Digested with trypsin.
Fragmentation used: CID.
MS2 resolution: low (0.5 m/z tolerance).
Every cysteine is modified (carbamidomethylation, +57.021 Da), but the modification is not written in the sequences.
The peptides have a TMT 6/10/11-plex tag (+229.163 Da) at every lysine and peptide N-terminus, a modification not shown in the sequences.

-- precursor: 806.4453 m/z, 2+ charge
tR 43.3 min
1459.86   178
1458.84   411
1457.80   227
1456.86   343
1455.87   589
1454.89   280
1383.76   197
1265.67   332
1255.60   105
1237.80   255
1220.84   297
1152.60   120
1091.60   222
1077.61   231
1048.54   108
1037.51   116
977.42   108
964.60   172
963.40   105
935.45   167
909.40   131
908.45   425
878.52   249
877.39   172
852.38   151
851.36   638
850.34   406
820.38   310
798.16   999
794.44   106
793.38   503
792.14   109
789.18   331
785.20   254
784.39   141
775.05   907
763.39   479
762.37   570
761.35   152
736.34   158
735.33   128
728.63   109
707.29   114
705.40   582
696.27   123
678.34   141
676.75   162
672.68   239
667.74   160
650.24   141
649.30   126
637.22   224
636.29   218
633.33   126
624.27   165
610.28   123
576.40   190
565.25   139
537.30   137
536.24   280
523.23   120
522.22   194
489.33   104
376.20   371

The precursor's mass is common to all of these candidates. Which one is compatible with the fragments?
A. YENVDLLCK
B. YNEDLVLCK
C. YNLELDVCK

The answer is A. Count of matched b and y ions: 11 for A, 6 for B and 4 for C.

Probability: 0.99
Marked peaks:
376.20,y1
522.22,b2
536.24,y2
610.28,y8²⁺
636.29,b3
649.30,y3
735.33,b4
762.37,y4
850.34,b5
877.39,y5
963.40,b6